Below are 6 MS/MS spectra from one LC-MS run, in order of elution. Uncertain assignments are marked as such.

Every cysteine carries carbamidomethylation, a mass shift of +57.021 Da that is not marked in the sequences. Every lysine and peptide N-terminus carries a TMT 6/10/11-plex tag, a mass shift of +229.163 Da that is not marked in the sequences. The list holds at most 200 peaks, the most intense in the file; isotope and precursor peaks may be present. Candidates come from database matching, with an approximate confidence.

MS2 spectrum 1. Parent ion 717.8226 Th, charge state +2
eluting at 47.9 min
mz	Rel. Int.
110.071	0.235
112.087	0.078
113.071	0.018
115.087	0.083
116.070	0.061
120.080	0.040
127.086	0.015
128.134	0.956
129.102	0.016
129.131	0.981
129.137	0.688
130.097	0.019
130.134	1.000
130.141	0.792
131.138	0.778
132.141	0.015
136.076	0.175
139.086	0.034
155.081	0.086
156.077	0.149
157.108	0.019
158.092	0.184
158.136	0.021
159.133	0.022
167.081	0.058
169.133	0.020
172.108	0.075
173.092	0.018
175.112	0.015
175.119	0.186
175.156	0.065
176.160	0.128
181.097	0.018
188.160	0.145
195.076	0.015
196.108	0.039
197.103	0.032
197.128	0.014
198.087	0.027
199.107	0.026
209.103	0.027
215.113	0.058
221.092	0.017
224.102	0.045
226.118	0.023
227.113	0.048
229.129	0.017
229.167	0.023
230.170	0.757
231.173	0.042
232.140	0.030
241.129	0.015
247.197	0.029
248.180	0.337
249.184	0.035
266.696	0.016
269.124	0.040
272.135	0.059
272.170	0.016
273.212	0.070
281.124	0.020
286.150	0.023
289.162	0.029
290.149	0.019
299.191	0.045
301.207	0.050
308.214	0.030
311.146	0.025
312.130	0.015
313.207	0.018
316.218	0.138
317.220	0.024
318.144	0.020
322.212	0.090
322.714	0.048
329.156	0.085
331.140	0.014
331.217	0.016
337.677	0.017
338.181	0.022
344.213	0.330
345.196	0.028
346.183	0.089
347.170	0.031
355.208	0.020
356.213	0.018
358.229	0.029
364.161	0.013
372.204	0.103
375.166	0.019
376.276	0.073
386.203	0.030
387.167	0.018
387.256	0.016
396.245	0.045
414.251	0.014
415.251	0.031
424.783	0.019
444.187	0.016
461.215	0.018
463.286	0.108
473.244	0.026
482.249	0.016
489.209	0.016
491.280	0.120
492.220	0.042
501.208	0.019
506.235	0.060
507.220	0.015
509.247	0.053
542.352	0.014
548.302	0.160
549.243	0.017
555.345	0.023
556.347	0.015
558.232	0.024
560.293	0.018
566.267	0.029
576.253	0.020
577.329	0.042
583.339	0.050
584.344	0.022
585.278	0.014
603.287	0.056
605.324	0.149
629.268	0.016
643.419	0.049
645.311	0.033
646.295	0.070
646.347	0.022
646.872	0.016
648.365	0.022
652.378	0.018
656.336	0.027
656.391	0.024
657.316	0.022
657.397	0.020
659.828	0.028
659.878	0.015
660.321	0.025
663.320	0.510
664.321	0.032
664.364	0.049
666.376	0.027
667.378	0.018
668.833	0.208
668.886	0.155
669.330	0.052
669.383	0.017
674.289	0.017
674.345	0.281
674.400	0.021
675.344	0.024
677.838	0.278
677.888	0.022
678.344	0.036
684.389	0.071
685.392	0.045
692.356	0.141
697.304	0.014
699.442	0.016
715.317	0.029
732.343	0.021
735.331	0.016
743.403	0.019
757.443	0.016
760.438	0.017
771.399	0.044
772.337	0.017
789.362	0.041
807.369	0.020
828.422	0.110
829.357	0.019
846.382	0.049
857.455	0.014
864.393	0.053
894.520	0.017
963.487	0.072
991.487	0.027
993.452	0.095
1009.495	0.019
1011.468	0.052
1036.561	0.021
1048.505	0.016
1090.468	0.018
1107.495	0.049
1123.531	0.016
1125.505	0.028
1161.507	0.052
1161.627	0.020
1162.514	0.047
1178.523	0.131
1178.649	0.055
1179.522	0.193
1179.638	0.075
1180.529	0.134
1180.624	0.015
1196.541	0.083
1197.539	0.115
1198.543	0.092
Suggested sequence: NFGGS(+79.97)PGYGGGR, probability 99%
Peak assignments:
Imm-R-NH3	112.087
Imm-F	120.080
reporter ion	128.134
reporter ion	129.131
reporter ion	129.137
reporter ion	130.134
reporter ion	130.141
reporter ion	131.138
reporter ion M+1	132.141
Imm-Y	136.076
y1-H2O	157.108
y1-NH3	158.092
y1	175.119
y2-NH3	215.113
cleaved tag	230.170
cleaved tag M+1	231.173
y2	232.140
y3-NH3	272.135
y3	289.162
a1	316.218
a1 M+1	317.220
internal PGY	318.144
y4-NH3	329.156
b1	344.213
y4	346.183
internal PGYG	375.166
a2	463.286
internal PGYGGG	489.209
b2	491.280
y5-NH3	492.220
y5	509.247
b3	548.302
y6-NH3	549.243
y6	566.267
a4	577.329
b4	605.324
y7-NH3	646.295
y7	663.320
y7 M+1	664.321
parent-H3PO4++	668.833
parent-H3PO4++ M+1	669.330
b5-H3PO4	674.345
b5-H3PO4 M+1	675.344
y8-H3PO4	732.343
b6-H3PO4	771.399
y9-H3PO4	789.362
b7-H3PO4	828.422
y10-H3PO4	846.382
b8-H3PO4	991.487
y11-H3PO4	993.452
b9-H3PO4	1048.505

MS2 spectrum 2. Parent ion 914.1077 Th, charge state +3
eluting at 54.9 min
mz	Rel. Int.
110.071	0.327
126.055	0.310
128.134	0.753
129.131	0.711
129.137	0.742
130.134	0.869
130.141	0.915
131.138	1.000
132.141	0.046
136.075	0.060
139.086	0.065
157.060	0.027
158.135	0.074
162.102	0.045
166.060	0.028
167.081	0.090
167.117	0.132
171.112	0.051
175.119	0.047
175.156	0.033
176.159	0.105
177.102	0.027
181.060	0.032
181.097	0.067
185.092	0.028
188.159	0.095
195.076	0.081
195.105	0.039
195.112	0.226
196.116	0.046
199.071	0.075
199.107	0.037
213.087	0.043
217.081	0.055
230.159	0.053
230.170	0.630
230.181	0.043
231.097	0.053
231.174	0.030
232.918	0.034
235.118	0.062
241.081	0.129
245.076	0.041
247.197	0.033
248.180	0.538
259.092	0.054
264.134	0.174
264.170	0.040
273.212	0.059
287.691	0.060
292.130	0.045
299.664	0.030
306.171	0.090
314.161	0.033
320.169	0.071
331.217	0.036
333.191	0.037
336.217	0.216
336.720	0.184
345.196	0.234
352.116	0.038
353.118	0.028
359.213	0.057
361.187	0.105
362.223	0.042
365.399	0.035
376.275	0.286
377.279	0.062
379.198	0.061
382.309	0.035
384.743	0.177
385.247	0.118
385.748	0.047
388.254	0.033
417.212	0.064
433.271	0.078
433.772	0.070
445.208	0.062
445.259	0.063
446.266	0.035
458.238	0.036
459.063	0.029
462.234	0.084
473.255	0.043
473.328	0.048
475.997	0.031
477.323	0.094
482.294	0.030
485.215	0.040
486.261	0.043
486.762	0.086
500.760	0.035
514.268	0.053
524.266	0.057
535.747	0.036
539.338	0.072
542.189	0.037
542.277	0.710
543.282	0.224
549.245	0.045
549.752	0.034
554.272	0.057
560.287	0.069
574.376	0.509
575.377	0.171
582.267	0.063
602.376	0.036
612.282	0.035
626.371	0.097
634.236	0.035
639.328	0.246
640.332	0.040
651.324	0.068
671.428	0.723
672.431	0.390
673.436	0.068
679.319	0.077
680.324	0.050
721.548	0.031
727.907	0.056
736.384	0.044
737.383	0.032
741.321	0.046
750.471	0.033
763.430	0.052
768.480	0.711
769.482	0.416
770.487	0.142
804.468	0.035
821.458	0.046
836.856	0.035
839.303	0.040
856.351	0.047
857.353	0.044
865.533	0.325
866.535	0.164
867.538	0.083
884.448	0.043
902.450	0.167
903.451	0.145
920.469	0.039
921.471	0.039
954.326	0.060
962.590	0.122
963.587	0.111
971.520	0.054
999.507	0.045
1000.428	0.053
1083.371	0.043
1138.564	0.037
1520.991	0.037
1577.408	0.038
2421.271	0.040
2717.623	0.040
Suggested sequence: DQS(+79.97)PPPS(+79.97)PPPSYHPPPPPTK as its M+2 isotope, probability 45%; else DQS(+79.97)PPPSPPPS(+79.97)YHPPPPPTK as its M+2 isotope, probability 40%; else DQS(+79.97)PPPSPPPSY(+79.97)HPPPPPTK as its M+2 isotope, probability 10%
Positional isomers that this scan does not fully resolve.
Peak assignments (best match):
Imm-H	110.071
reporter ion	128.134
reporter ion	129.131
reporter ion	129.137
reporter ion	130.134
reporter ion	130.141
reporter ion	131.138
reporter ion M+1	132.141
Imm-Y	136.075
internal PS-H2O	167.081
internal PP-CO	167.117
internal PT-CO	171.112
internal PT-H2O	181.097
internal PS	185.092
internal PP	195.112
internal PP M+1	196.116
internal PT	199.107
y2-H2O++	230.159
cleaved tag	230.170
cleaved tag M+1	231.174
internal HP	235.118
y3++	287.691
y4++	336.217
y4++ M+1	336.720
b1	345.196
y1	376.275
y1 M+1	377.279
internal PPPS	379.198
y5++	384.743
y5++ M+1	385.247
y5++ M+2	385.748
y6++	433.271
y6++ M+1	433.772
internal PPSY	445.208
a2	445.259
a2 M+1	446.266
b2	473.255
y2	477.323
internal PSYH	485.215
b3-H3PO4	542.277
b3-H3PO4 M+1	543.282
y3	574.376
y3 M+1	575.377
internal PPSYH	582.267
b4-H3PO4	639.328
b4-H3PO4 M+1	640.332
y4	671.428
y4 M+1	672.431
y4 M+2	673.436
internal PPPSYH	679.319
internal PPPSYH M+1	680.324
b5-H3PO4	736.384
b5-H3PO4 M+1	737.383
y5-H2O	750.471
y5	768.480
y5 M+1	769.482
y5 M+2	770.487
y6	865.533
y6 M+1	866.535
y6 M+2	867.538
y7	962.590
y7 M+1	963.587
b7-H3PO4	1000.428

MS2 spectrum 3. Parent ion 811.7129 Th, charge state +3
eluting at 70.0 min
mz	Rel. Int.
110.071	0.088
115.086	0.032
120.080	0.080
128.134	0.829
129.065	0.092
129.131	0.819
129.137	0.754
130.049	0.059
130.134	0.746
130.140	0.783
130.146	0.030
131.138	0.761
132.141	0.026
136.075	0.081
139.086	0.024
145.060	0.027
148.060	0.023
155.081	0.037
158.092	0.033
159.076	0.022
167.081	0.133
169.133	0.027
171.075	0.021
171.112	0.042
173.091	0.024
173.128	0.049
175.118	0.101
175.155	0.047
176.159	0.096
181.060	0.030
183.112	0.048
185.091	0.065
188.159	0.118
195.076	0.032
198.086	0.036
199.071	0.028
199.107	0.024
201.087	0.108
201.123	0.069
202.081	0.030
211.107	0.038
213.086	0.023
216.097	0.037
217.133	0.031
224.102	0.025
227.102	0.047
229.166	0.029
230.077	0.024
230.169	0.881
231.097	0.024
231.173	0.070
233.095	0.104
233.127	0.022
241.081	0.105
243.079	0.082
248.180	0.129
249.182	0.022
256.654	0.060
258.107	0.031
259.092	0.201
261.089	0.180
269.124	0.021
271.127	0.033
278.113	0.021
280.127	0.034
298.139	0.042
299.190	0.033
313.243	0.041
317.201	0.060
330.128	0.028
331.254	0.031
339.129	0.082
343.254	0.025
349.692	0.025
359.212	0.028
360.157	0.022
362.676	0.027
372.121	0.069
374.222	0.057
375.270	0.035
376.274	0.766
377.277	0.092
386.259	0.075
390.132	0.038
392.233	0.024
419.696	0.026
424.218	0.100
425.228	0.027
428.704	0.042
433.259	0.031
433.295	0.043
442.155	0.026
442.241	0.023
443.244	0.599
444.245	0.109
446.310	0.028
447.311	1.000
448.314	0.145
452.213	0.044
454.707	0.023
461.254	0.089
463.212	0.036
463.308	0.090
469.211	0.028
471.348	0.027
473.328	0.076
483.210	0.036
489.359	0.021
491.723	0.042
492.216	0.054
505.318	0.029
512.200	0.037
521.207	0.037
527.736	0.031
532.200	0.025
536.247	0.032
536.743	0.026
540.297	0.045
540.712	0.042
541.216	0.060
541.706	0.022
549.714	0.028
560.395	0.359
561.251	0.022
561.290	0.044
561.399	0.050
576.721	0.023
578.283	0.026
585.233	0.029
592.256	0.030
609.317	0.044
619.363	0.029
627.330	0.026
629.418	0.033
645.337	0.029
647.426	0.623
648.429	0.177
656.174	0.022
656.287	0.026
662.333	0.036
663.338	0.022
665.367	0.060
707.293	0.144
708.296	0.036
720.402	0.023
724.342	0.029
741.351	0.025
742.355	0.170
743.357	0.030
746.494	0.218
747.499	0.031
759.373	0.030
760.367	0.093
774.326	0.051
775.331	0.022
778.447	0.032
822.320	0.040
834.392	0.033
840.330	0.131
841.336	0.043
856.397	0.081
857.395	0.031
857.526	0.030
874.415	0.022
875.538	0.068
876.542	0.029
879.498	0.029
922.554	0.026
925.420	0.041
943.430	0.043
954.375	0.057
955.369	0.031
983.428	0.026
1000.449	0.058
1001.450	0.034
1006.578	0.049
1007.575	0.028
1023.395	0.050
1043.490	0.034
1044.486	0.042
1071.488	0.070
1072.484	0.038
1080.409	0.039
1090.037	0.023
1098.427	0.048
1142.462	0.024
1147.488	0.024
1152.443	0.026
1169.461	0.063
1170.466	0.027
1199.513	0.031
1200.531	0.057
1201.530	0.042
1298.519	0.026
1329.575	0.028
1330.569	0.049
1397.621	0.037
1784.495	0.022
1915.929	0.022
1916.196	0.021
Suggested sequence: SGS(+79.97)PSDNSGAEEMEVSLAK, probability 98%
Peak assignments:
reporter ion	128.134
internal GA	129.065
reporter ion	129.131
reporter ion	129.137
reporter ion	130.134
reporter ion	130.140
reporter ion	130.146
reporter ion	131.138
reporter ion M+1	132.141
internal SG	145.060
internal PS-H2O	167.081
internal AE-CO	173.091
internal SL-CO	173.128
internal SL-H2O	183.112
internal PS	185.091
internal SGA-H2O	198.086
internal AE	201.087
internal SL	201.123
internal NS	202.081
internal SGA	216.097
internal DN	230.077
cleaved tag	230.169
internal EE-CO	231.097
cleaved tag M+1	231.173
internal EM-CO	233.095
internal EE-H2O	241.081
internal EM-H2O	243.079
internal GAE	258.107
internal EE	259.092
internal EM	261.089
b1	317.201
internal AEE	330.128
internal MEV	360.157
internal EEM-H2O	372.121
b2	374.222
y1	376.274
y1 M+1	377.277
internal EEM	390.132
b3-H3PO4	443.244
b3-H3PO4 M+1	444.245
y2	447.311
y2 M+1	448.314
b4-H3PO4	540.297
b3	541.216
y3	560.395
y3 M+1	561.399
b5-H3PO4	627.330
y4-H2O	629.418
y4	647.426
y4 M+1	648.429
b5-H2O	707.293
b5-H2O M+1	708.296
b6-H3PO4	742.355
b6-H3PO4 M+1	743.357
y5	746.494
y5 M+1	747.499
b6-H2O	822.320
b6	840.330
b6 M+1	841.336
b7-H3PO4	856.397
b7-H3PO4 M+1	857.395
y6-H2O	857.526
y6	875.538
y6 M+1	876.542
b8-H3PO4	943.430
b7	954.375
b9-H3PO4	1000.449
b9-H3PO4 M+1	1001.450
y7	1006.578
y7 M+1	1007.575
b8-H2O	1023.395
b10-H3PO4	1071.488
b10-H3PO4 M+1	1072.484
b9-H2O	1080.409
b9	1098.427
b10-NH3	1152.443
b10	1169.461
b10 M+1	1170.466
b11-H3PO4	1200.531
b11-H3PO4 M+1	1201.530
b12-H3PO4	1329.575

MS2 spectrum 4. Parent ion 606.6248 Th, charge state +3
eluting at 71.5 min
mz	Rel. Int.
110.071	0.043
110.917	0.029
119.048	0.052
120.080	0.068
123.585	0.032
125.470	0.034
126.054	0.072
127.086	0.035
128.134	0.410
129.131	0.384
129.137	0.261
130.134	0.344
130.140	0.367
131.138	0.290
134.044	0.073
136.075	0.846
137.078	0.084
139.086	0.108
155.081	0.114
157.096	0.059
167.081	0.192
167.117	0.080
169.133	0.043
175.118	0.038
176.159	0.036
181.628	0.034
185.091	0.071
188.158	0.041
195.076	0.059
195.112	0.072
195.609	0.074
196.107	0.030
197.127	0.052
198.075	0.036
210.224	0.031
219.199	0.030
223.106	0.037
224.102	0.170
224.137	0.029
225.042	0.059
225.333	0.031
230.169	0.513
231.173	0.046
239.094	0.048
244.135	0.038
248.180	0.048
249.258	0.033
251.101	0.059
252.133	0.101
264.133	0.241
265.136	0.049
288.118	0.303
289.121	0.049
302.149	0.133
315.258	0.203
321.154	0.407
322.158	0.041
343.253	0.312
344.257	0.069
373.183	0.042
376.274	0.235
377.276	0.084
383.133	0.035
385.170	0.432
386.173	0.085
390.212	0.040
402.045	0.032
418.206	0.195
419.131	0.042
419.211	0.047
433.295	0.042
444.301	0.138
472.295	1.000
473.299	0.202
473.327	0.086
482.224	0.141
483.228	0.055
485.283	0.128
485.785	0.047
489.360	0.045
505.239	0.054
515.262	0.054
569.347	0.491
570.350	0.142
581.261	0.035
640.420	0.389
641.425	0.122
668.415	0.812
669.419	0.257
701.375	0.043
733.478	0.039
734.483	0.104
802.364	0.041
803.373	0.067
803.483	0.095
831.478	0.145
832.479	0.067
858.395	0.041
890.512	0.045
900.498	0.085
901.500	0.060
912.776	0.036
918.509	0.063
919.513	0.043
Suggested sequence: LEPVYSPPGS(+79.97)PPPGD, probability 95%
Peak assignments:
internal PG-CO	127.086
reporter ion	128.134
reporter ion	129.131
reporter ion	129.137
reporter ion	130.134
reporter ion	130.140
reporter ion	131.138
y1	134.044
Imm-Y	136.075
Imm-Y M+1	137.078
internal PG	155.081
internal SP-CO	157.096
internal SP-H2O	167.081
internal PP-CO	167.117
internal PV-CO	169.133
internal SP	185.091
internal PP	195.112
internal PV	197.127
internal YS-CO	223.106
cleaved tag	230.169
cleaved tag M+1	231.173
internal YS	251.101
internal PPG	252.133
y3	288.118
y3 M+1	289.121
a1	315.258
b1	343.253
b1 M+1	344.257
y4	385.170
y4 M+1	386.173
internal PPGS(+79.97)	419.131
a2	444.301
b2	472.295
b2 M+1	473.299
y5	482.224
y5 M+1	483.228
b3	569.347
b3 M+1	570.350
a4	640.420
a4 M+1	641.425
b4	668.415
b4 M+1	669.419
y9-H3PO4	802.364
a5	803.483
b5	831.478
b5 M+1	832.479
a6	890.512
b6-H2O	900.498
b6-H2O M+1	901.500
b6	918.509
b6 M+1	919.513

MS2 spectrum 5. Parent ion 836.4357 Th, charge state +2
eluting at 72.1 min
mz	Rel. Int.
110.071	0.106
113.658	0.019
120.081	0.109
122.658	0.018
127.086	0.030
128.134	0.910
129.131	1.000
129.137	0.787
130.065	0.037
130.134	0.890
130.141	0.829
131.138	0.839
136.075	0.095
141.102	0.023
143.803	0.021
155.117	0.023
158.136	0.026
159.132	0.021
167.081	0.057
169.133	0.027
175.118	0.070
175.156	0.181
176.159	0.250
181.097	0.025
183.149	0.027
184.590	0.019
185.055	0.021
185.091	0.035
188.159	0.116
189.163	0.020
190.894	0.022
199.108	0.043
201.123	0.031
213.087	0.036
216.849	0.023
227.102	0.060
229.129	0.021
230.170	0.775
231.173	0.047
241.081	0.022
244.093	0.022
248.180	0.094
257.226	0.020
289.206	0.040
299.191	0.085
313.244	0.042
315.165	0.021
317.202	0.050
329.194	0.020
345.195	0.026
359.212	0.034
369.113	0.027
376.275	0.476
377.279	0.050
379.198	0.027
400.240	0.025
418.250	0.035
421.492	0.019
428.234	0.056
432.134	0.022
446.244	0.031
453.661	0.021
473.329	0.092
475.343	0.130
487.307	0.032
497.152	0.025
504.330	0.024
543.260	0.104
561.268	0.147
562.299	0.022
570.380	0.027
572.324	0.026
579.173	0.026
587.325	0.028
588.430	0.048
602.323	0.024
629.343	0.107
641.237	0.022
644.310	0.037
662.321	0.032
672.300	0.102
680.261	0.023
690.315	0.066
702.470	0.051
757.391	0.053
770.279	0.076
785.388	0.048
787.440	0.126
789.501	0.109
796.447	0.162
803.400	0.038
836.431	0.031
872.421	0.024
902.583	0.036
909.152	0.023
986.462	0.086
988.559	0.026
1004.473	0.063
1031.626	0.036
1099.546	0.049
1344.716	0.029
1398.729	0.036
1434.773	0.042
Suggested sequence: S(+79.97)EDEISNLVK, probability 99%
Peak assignments:
reporter ion	128.134
reporter ion	129.131
reporter ion	129.137
reporter ion	130.134
reporter ion	130.141
reporter ion	131.138
cleaved tag	230.170
cleaved tag M+1	231.173
internal ISN	315.165
y1	376.275
y1 M+1	377.279
b2-H3PO4	428.234
y2	475.343
b3-H3PO4	543.260
y3	588.430
y9-H2O++	629.343
b3	641.237
b4-H3PO4	672.300
y4	702.470
b4	770.279
b5-H3PO4	785.388
parent-H3PO4++	787.440
y5	789.501
parent++	836.431
b6-H3PO4	872.421
y6	902.583
b7-H3PO4	986.462
y7	1031.626
b8-H3PO4	1099.546

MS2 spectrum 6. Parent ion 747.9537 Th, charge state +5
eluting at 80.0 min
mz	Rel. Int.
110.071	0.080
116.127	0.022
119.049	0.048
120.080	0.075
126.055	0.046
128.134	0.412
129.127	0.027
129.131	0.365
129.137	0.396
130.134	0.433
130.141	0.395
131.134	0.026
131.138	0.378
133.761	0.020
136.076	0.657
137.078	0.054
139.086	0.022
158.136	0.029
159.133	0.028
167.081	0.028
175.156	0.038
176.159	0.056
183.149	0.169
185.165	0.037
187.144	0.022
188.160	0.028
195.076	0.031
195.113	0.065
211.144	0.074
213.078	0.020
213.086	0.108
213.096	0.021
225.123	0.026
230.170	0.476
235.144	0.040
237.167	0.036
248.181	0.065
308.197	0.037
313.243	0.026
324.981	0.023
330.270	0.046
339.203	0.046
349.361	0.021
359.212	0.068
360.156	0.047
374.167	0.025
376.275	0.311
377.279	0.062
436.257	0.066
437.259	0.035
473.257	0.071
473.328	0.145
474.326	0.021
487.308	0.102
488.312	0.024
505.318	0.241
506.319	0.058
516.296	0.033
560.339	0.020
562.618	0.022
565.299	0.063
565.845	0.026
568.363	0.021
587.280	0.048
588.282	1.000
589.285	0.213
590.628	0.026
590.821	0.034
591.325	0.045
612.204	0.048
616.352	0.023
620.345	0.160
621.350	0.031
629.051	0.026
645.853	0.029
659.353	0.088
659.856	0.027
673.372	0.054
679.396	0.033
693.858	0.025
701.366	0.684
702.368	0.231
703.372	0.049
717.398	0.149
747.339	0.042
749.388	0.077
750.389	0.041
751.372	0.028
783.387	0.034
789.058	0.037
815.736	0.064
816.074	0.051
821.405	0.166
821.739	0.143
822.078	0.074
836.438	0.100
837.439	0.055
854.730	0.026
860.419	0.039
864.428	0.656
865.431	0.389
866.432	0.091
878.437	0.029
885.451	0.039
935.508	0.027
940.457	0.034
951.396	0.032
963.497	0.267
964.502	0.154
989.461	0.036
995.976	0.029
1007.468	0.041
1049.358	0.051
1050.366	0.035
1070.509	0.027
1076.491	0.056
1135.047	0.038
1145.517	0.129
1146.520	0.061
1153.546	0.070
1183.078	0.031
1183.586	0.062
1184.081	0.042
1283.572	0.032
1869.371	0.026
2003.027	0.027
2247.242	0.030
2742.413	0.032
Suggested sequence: ENDLYVLPPLQEEEKHS(+79.97)S(+79.97)EEEDEK as its M+2 isotope, probability 95%
Peak assignments:
Imm-H	110.071
reporter ion	128.134
reporter ion	129.127
reporter ion	129.131
reporter ion	129.137
reporter ion	130.134
reporter ion	130.141
reporter ion	131.134
reporter ion	131.138
Imm-Y	136.076
Imm-Y M+1	137.078
internal LP-CO	183.149
internal PP	195.113
internal LP	211.144
cleaved tag	230.170
internal LPP	308.197
internal PLQ	339.203
b1	359.212
y1	376.275
y1 M+1	377.279
internal PPLQ	436.257
internal PPLQ M+1	437.259
b2	473.257
y2-H2O	487.308
y2-H2O M+1	488.312
y2	505.318
y2 M+1	506.319
internal PPLQE	565.299
b3	588.282
b3 M+1	589.285
internal EEK	616.352
y3	620.345
y3 M+1	621.350
a4	673.372
b4	701.366
b4 M+1	702.368
b4 M+2	703.372
a5	836.438
a5 M+1	837.439
y5-H2O	860.419
b5	864.428
b5 M+1	865.431
b5 M+2	866.432
y5	878.437
a6	935.508
b6	963.497
b6 M+1	964.502
y6-H2O	989.461
y6	1007.468
y7-H3PO4	1076.491

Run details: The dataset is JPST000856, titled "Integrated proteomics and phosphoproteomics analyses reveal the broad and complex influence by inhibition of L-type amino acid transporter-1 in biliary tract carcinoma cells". This sample is of Homo sapiens origin. Sample details: strain: KKU-213; material: biliary tract cancer cells; extract: IMAC phosphopeptide enrichment. The peptides result from digestion with trypsin. For these measurements the instrument was Q Exactive.